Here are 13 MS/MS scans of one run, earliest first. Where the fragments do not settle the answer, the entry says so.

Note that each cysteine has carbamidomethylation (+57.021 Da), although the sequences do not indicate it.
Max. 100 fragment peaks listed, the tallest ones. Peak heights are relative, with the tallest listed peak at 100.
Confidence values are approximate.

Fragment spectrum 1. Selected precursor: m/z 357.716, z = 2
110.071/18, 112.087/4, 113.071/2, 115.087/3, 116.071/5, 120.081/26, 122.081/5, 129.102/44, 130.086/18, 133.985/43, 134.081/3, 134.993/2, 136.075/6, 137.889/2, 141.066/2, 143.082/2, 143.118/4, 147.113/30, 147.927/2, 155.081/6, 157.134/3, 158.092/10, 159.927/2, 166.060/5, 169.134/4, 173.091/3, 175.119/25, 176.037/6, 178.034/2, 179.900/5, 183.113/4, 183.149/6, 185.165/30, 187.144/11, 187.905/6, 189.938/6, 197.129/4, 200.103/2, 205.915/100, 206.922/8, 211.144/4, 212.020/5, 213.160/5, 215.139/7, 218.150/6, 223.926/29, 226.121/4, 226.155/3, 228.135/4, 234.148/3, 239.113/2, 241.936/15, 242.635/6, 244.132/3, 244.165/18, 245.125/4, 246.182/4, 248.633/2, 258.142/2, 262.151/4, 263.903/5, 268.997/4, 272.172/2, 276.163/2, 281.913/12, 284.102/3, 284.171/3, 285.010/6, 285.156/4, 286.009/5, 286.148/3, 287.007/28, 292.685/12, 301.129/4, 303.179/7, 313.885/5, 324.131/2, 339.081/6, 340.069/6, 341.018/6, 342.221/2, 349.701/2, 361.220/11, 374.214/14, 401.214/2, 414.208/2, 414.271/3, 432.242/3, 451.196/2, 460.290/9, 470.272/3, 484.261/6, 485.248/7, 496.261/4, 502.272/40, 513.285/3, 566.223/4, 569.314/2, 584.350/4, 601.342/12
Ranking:
1. IVQAGAR [0.80]
2. something unlisted [0.20]
Precursor neutral mass: 713.417 Da
Peak identities:
m/z 112.09: imm. R-NH3
m/z 158.09: y1-NH3
m/z 175.12: y1
m/z 185.17: a2
m/z 213.16: b2
m/z 286.15: y3-NH3
m/z 303.18: y3
m/z 374.21: y4
m/z 485.25: y5-NH3
m/z 502.27: y5
m/z 601.34: y6

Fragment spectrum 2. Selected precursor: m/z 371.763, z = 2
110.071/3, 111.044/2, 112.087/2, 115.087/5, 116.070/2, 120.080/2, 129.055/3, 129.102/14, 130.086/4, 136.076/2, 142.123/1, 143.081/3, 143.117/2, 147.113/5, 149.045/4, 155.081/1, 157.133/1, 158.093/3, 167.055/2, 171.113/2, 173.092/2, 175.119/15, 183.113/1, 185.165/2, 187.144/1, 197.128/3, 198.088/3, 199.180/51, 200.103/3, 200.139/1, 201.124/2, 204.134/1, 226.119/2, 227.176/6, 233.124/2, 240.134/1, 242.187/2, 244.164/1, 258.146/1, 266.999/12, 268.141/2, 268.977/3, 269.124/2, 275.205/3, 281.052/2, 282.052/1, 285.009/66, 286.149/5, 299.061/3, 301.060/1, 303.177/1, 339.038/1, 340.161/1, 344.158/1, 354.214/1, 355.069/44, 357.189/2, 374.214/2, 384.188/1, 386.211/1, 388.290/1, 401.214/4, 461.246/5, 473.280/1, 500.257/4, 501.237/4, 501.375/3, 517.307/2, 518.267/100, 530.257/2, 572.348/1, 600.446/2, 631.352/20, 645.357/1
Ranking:
1. AAVLLKK [0.25]
2. AAVLIKK [0.25]
3. AAVIIKK [0.15]
4. something unlisted [0.35]
The sequence fits with Ile and with Leu.
Precursor neutral mass: 741.511 Da
Peak identities (best match):
m/z 115.09: a2
m/z 129.10: y1-H2O
m/z 130.09: y1-NH3
m/z 143.08: b2
m/z 147.11: y1
m/z 275.21: y2
m/z 388.29: y3
m/z 501.38: y4
m/z 600.45: y5

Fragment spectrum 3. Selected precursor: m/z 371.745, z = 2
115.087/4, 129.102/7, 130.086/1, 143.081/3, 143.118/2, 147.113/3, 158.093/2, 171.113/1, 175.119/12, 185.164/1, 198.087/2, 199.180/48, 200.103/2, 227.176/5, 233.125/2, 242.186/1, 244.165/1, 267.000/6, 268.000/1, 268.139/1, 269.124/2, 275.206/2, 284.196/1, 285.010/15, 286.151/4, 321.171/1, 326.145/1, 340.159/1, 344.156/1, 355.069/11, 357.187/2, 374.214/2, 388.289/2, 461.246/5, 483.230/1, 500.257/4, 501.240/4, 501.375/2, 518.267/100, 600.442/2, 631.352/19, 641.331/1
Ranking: no reliable match
Precursor neutral mass: 741.475 Da

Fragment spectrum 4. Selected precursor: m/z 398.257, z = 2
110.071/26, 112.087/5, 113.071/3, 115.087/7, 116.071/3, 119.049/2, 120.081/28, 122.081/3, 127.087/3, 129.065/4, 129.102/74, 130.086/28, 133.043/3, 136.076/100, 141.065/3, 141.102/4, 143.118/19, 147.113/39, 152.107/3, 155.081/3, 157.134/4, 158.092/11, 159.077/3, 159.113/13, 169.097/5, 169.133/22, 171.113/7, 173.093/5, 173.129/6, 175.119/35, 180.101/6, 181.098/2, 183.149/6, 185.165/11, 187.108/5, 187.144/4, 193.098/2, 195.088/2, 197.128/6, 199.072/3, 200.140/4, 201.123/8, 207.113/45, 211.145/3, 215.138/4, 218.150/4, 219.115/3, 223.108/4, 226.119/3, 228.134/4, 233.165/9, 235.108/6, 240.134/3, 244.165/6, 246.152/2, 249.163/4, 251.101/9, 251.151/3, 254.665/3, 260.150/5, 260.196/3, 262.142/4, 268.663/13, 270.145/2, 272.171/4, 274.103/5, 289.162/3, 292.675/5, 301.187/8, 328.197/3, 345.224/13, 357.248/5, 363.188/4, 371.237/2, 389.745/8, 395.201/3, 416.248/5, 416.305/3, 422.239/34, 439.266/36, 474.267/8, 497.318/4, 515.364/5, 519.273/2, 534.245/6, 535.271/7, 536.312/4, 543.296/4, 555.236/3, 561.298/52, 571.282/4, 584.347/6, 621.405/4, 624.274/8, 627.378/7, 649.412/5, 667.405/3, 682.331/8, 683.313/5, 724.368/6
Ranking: no confident match
Precursor neutral mass: 794.499 Da

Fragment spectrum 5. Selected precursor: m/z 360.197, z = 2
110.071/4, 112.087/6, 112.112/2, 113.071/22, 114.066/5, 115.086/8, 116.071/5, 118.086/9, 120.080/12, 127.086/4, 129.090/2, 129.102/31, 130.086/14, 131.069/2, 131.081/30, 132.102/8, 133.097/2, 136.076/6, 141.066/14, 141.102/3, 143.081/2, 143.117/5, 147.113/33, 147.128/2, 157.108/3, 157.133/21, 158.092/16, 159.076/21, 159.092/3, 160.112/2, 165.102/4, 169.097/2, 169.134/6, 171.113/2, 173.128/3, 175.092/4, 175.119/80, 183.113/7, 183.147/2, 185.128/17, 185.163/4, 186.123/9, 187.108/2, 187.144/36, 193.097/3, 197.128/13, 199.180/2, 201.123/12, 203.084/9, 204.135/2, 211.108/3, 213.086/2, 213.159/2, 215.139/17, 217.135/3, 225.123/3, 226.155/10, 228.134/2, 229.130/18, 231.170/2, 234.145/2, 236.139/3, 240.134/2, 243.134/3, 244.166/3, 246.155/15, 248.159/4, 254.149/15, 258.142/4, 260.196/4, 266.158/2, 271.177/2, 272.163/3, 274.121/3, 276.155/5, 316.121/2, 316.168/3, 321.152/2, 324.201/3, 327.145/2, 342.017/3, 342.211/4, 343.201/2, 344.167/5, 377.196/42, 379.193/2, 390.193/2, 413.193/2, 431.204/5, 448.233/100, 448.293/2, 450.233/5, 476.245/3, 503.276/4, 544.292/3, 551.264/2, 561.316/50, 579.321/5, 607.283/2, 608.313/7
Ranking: unidentified
Precursor neutral mass: 718.379 Da

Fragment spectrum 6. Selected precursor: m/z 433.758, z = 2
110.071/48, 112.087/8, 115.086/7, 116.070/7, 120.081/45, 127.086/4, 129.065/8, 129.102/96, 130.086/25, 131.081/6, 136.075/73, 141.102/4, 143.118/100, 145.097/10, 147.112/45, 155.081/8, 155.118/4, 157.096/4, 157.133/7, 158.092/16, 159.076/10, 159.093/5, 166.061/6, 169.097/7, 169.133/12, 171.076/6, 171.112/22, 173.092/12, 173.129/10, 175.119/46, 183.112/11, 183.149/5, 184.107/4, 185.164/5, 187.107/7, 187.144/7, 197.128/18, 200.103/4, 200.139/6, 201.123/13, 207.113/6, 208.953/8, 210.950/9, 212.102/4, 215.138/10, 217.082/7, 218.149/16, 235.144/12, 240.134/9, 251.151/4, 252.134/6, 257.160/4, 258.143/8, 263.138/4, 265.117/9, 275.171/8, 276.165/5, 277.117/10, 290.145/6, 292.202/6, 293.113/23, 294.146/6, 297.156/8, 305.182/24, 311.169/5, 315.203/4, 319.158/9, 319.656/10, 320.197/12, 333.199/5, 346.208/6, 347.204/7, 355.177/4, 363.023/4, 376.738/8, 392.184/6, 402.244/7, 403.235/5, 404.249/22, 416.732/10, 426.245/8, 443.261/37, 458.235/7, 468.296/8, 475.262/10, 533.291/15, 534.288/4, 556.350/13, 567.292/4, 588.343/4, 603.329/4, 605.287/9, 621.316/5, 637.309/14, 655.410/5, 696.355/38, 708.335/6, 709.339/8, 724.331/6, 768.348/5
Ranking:
1. NPVLPAQK [0.90]
Elemental formula: C39H67N11O11; Backbone bonds with an ion: 7 of 7; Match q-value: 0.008; Precursor neutral mass: 865.501 Da; Order not fixed by the main ion series: none
Peak identities:
m/z 129.10: y1-H2O
m/z 130.09: y1-NH3
m/z 147.11: y1
m/z 184.11: a2
m/z 212.10: b2
m/z 257.16: y2-H2O
m/z 258.14: y2-NH3
m/z 275.17: y2
m/z 294.15: b3-NH3
m/z 311.17: b3
m/z 346.21: y3
m/z 376.74: y7++
m/z 443.26: y4
m/z 556.35: y5
m/z 655.41: y6

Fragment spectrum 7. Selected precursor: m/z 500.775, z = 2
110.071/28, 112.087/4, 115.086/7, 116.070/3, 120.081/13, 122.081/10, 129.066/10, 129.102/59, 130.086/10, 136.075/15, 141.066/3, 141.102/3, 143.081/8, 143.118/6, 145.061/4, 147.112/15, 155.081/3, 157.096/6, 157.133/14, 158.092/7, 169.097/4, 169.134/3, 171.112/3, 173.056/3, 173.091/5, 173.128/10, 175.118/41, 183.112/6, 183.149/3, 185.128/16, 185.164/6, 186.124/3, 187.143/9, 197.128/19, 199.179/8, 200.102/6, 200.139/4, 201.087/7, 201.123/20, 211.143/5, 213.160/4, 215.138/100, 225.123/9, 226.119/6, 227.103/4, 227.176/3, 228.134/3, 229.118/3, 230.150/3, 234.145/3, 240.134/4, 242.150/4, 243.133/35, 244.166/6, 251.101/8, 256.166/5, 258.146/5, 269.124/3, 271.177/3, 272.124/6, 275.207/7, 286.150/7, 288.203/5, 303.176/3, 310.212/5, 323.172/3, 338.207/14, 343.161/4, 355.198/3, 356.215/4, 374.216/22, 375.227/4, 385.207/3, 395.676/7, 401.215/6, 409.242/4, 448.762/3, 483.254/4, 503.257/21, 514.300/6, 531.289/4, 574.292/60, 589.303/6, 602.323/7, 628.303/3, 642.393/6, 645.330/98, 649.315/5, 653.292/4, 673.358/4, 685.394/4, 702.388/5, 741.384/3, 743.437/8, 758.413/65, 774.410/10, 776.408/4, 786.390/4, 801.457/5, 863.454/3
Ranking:
1. EIIAAEAQR [0.98]
Elemental formula: C42H73N13O15; Backbone bonds with an ion: 7 of 8; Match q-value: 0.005; Precursor neutral mass: 999.535 Da; Order not fixed by the main ion series: E1-I2
Peak identities:
m/z 112.09: imm. R-NH3
m/z 115.09: int AA-CO
m/z 143.08: int AA
m/z 157.13: int IA-CO
m/z 158.09: y1-NH3
m/z 173.09: int AE-CO
m/z 175.12: y1
m/z 185.13: int IA
m/z 199.18: int II-CO
m/z 200.10: int AQ
m/z 201.09: int AE
m/z 215.14: a2
m/z 225.12: b2-H2O
m/z 227.18: int II
m/z 243.13: b2
m/z 256.17: int IAA
m/z 272.12: int AAE
m/z 286.15: y2-NH3
m/z 303.18: y2
m/z 323.17: y6++
m/z 338.21: b3-H2O
m/z 343.16: int AAEA
m/z 356.22: b3
m/z 374.22: y3
m/z 385.21: int IAAE
m/z 409.24: b4-H2O
m/z 503.26: y4
m/z 574.29: y5
m/z 628.30: y6-NH3
m/z 645.33: y6
m/z 741.38: y7-NH3
m/z 758.41: y7

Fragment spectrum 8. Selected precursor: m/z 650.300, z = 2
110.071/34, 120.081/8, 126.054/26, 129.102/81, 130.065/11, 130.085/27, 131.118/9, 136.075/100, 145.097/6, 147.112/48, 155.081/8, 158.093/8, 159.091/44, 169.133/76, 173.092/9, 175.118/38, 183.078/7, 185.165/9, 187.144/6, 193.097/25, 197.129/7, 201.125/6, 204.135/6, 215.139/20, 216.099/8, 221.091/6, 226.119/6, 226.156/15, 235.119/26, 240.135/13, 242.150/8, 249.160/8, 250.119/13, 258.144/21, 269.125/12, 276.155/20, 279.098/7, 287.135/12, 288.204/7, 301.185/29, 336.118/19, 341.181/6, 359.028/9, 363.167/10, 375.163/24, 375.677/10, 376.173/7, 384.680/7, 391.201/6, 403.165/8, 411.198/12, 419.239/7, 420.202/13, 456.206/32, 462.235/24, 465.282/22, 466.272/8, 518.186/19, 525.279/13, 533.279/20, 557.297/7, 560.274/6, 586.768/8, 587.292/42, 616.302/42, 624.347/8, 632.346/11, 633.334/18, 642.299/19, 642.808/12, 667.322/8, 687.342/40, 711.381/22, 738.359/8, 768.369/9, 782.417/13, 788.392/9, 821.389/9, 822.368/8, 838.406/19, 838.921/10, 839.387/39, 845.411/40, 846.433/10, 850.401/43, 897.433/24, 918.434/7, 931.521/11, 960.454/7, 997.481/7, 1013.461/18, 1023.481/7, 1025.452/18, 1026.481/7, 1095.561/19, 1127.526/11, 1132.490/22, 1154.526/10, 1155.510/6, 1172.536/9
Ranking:
1. ATNYYAPQSER [0.95]
Elemental formula: C56H82N16O20; Backbone bonds with an ion: 7 of 10; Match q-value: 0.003; Precursor neutral mass: 1298.585 Da; Order not fixed by the main ion series: A1-T2, P7-Q8, S9-E10
Peak identities:
m/z 136.08: imm. Y
m/z 145.10: a2
m/z 155.08: b2-H2O
m/z 158.09: y1-NH3
m/z 173.09: b2
m/z 175.12: y1
m/z 269.13: b3-H2O
m/z 287.14: b3
m/z 391.20: y3
m/z 616.30: y5
m/z 687.34: y6
m/z 850.40: y7
m/z 1013.46: y8
m/z 1127.53: y9

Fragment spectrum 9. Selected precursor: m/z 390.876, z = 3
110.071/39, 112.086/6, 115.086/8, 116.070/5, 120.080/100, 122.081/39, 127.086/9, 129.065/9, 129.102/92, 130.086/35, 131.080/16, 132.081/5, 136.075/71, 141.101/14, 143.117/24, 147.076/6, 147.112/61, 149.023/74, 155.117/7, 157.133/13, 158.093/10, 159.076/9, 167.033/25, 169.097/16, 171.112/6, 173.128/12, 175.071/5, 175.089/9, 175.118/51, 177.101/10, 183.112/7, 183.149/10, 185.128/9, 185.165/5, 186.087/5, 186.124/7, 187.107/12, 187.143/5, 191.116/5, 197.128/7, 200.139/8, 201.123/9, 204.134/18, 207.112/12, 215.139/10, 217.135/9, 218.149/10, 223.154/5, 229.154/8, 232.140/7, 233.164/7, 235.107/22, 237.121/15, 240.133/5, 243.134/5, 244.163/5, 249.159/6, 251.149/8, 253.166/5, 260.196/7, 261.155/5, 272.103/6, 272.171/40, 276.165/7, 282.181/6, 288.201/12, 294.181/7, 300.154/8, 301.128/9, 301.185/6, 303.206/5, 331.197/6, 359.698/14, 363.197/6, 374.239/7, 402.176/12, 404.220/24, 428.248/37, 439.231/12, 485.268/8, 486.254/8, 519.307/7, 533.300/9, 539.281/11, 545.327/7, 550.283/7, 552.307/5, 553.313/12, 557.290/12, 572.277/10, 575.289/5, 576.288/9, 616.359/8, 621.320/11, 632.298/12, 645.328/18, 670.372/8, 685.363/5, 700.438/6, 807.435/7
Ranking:
1. VTYHIEPPSK [0.98]
Elemental formula: C54H83N13O16; Backbone bonds with an ion: 7 of 9; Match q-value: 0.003; Precursor neutral mass: 1169.606 Da; Order not fixed by the main ion series: V1-T2, P8-S9
Peak identities:
m/z 110.07: imm. H
m/z 129.10: y1-H2O
m/z 130.09: y1-NH3
m/z 136.08: imm. Y
m/z 147.11: y1
m/z 173.13: a2
m/z 183.11: b2-H2O
m/z 201.12: b2
m/z 331.20: y3
m/z 402.18: int TYH
m/z 404.22: y7++
m/z 428.25: y4
m/z 539.28: y5-H2O
m/z 557.29: y5
m/z 670.37: y6
m/z 807.44: y7

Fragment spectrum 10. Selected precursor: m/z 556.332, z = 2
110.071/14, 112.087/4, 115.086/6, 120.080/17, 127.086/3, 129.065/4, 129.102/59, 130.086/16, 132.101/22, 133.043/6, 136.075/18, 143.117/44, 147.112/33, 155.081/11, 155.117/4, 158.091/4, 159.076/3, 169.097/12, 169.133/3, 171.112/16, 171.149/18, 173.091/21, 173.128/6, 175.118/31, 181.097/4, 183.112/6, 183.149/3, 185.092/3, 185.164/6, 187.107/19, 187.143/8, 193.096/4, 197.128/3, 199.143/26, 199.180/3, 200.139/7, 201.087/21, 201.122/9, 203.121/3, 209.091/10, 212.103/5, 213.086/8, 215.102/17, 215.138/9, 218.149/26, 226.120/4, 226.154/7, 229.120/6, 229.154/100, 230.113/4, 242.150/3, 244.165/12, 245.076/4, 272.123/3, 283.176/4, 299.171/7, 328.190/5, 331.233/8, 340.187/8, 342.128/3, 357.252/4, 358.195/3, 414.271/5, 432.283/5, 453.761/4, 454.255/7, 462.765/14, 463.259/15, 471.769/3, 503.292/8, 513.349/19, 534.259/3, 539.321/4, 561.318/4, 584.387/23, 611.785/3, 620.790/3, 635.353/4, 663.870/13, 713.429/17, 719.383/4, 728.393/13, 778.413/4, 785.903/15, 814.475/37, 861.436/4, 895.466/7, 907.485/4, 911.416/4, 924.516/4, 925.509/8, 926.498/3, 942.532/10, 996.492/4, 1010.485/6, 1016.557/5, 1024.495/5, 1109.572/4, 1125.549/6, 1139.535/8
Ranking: no peptide assigned
Precursor neutral mass: 1110.649 Da

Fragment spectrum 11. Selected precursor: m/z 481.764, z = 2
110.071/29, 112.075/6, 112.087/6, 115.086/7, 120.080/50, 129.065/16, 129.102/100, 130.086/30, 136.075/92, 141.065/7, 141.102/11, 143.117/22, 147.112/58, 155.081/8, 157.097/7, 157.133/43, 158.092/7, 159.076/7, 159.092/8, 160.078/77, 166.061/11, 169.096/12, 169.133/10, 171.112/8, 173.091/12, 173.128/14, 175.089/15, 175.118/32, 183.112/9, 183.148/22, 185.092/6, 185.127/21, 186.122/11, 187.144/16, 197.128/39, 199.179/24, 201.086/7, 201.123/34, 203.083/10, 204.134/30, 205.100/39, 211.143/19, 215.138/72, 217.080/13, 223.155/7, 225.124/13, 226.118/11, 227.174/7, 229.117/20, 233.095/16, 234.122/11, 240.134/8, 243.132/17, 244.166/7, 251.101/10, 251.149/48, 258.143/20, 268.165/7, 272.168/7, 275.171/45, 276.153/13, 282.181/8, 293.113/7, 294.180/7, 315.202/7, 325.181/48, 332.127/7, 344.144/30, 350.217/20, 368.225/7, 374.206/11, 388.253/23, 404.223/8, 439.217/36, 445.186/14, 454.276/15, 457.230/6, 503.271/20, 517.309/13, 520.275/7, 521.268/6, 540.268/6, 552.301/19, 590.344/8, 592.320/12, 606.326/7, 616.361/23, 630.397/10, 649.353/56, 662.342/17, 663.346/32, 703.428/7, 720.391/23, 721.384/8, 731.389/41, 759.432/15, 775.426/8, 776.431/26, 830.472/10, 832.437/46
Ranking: not identified
Precursor neutral mass: 961.513 Da

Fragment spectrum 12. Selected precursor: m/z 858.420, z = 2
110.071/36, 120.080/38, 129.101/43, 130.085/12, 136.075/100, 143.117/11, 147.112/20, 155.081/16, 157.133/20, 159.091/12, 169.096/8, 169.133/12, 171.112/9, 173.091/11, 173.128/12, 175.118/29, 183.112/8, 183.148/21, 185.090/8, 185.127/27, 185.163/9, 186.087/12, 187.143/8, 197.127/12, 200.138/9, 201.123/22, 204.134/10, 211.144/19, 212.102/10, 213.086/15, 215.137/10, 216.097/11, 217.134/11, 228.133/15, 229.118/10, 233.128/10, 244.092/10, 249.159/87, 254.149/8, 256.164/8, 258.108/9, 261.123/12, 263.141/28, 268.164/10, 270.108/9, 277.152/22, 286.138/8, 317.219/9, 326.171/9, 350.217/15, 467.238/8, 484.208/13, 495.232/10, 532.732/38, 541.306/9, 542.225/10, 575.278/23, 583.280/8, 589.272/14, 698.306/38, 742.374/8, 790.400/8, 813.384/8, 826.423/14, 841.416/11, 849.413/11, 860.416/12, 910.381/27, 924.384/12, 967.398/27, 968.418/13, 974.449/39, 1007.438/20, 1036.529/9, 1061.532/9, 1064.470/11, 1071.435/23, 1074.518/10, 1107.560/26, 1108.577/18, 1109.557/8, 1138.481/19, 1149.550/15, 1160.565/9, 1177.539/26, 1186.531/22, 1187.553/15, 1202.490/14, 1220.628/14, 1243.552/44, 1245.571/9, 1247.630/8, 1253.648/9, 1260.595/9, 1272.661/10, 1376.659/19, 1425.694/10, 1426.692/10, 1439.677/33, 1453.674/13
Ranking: no peptide assigned
Precursor neutral mass: 1714.825 Da

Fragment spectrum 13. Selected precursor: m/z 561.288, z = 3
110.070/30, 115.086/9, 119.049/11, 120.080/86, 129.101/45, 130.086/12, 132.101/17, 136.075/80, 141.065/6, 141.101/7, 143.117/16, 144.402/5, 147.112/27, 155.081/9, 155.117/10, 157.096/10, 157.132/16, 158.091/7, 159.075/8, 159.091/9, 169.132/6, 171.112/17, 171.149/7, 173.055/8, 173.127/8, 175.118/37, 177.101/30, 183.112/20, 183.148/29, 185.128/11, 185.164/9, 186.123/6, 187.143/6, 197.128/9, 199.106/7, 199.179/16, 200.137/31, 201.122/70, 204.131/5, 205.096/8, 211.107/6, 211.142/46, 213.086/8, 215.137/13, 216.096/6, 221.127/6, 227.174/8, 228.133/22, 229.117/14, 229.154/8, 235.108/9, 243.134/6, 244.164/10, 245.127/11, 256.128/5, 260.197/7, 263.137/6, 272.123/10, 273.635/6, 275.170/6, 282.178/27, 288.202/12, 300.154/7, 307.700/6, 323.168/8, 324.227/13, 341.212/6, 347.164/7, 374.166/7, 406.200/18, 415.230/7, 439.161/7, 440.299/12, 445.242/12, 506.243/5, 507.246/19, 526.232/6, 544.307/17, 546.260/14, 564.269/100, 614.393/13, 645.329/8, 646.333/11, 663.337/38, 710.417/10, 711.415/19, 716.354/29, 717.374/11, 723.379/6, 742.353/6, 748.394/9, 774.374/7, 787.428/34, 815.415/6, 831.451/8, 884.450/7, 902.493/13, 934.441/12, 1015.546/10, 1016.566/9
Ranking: unknown
Precursor neutral mass: 1680.842 Da

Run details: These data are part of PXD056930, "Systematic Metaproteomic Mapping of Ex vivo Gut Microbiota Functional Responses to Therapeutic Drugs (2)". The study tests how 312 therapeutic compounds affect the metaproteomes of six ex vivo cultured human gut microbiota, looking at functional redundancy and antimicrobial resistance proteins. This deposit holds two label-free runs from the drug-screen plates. Sample details: organism: human gut metagenome; material: feces (ex vivo cultured gut microbiota). The proteins had been digested by trypsin. Spectra were recorded on Orbitrap Exploris 480 using HCD fragmentation.